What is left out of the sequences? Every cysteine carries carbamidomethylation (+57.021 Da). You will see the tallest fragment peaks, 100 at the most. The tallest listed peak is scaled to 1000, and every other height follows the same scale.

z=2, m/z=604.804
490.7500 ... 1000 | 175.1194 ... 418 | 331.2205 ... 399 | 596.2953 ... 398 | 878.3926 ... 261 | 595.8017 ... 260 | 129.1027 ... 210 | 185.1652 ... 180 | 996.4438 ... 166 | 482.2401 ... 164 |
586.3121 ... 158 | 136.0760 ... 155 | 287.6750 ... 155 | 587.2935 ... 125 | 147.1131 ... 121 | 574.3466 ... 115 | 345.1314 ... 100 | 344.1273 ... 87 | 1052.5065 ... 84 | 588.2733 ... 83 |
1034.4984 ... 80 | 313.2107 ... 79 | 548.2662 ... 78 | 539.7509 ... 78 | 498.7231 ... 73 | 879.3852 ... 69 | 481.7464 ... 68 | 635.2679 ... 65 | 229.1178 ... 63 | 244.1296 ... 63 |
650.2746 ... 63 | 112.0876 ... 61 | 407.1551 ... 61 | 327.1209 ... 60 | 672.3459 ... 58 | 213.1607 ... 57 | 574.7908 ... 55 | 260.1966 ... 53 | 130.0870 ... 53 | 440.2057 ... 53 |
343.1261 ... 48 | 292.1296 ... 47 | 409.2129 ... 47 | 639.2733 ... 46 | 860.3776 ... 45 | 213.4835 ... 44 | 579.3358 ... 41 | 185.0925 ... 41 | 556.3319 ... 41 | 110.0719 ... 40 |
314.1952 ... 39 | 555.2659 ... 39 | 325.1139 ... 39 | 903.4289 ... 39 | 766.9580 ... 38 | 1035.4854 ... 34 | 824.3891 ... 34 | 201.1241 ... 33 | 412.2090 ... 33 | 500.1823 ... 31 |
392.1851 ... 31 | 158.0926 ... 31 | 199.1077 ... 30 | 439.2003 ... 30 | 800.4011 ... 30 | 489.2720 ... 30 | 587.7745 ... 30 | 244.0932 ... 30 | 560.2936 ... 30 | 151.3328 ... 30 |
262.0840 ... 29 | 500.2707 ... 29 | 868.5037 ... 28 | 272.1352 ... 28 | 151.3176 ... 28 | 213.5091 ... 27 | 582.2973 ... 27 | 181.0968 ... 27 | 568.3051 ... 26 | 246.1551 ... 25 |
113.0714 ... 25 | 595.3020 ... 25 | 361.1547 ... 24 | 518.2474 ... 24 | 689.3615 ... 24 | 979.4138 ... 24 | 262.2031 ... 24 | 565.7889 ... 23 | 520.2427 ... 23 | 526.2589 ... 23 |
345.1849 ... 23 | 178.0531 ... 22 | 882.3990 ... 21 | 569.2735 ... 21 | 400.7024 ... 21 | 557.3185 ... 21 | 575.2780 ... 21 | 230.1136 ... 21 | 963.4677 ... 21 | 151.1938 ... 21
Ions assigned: 490.75 (y7^2), 175.12 (y1), 331.22 (y2), 596.30 (prec-NH3^2), 878.39 (b7), 595.80 (prec-H2O^2), 482.24 (y7-NH3^2), 136.08 (imm. Y), 287.68 (y4^2), 574.35 (y4), 1034.50 (b8), 313.21 (y2-H2O), 548.27 (y8^2), 539.75 (y8-NH3^2), 481.75 (y7-H2O^2), 635.27 (b5), 229.12 (b2), 244.13 (internal-DK), 112.09 (imm. R-NH3), 407.16 (internal-DYQ), 672.35 (y5-NH3), 292.13 (internal-YQ), 409.21 (y6^2), 860.38 (b7-H2O), 556.33 (y4-H2O), 314.20 (y2-NH3), 201.12 (a2), 392.19 (b3), 158.09 (y1-NH3), 800.40 (y6-NH3), 244.09 (internal-QD), 272.14 (internal-DR), 689.36 (y5), 520.24 (b4), 345.18 (y5^2), 400.70 (y6-NH3^2), 557.32 (y4-NH3), 963.47 (y7-NH3)
Suggested sequence: LDYQDKDRR, probability 99%
Mods: none; Calculated monoisotopic mass: 1207.5945 Da; Cleavages seen: 7 of 8; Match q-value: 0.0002; Organism: Danio rerio; Neutral mass: 1207.593 Da; Stretches of unproven order: K6-D7

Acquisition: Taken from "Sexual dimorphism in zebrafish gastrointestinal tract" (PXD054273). The sample was prepared from Danio rerio. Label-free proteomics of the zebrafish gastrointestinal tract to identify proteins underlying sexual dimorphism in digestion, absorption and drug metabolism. Protease for the digest: trypsin. The instrument was Q Exactive HF, and the fragmentation method was HCD.